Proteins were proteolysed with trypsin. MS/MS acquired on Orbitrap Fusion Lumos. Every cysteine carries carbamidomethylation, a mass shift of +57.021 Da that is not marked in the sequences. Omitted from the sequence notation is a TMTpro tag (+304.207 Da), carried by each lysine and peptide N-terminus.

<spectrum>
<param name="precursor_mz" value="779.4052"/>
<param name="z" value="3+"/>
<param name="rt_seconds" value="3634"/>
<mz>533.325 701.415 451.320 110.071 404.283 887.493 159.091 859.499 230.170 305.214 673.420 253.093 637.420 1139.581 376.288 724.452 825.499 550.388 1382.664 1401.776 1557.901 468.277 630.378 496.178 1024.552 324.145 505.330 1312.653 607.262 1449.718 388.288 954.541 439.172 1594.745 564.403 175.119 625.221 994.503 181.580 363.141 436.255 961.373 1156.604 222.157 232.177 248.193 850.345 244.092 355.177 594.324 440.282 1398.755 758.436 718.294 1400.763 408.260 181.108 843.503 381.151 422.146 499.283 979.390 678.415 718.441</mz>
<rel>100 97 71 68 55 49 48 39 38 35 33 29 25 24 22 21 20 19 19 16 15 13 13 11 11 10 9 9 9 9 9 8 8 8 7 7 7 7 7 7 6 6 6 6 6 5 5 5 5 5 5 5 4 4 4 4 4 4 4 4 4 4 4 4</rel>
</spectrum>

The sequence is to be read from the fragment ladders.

In neutral form, the 3+ precursor at m/z 779.4052 has a mass of 2335.194 Da.

The y series goes from the C-terminus, and its starting value is water plus a proton (19.018):
y1 451.320: +432.302 = K(+304.21)
y2 550.388: +99.068 = V
y3 637.420: +87.032 = S
y4 724.452: +87.032 = S
y5 825.499: +101.047 = T
y6 954.541: +129.042 = E
y 1312.653: +358.112 = residues left unassigned
y 1449.718: +137.065 = H
From the final y ion to the full peptide (MH+): 886.48 = residues left unassigned

From the N-terminus, the b series, with one proton (1.007) as its origin:
b1 404.283: +403.276 = V with the terminal +304.21
b2 533.325: +129.042 = E
b3 630.378: +97.053 = P
b4 701.415: +71.037 = A
b5 887.493: +186.078 = W
b6 1024.552: +137.059 = H
b7 1139.581: +115.029 = D
b9 1382.664: +243.083 = a gap consistent with D + Q, or E + N, or G + W

Together the steps give VEPAWHD<gap 243.083>ETSSVK, with each open stretch written as its mass.

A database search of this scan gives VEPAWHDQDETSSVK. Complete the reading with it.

- QD: calculated 243.086, observed 243.083
Whole peptide: calculated 2335.194 Da, measured 2335.194.

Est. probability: 99%
Fragment ions:
* 451.320 = y1
* 550.388 = y2
* 637.420 = y3
* 724.452 = y4
* 825.499 = y5
* 954.541 = y6
* 1312.653 = y9
* 1449.718 = y10
* 404.283 = b1
* 533.325 = b2
* 630.378 = b3
* 701.415 = b4
* 887.493 = b5
* 1024.552 = b6
* 1139.581 = b7
* 1382.664 = b9
* 1594.745 = b11-H2O
* 376.288 = a1
* 505.330 = a2
* 673.420 = a4
* 859.499 = a5
* 244.092 = DQ internal
* 253.093 = HD internal
* 324.145 = WH internal
* 355.177 = PAW internal
* 381.151 = HDQ internal
* 439.172 = WHD internal
* 496.178 = HDQD internal
* 607.262 = PAWHD internal
* 110.071 = immonium H
* 159.091 = immonium W
* 305.214 = cleaved tag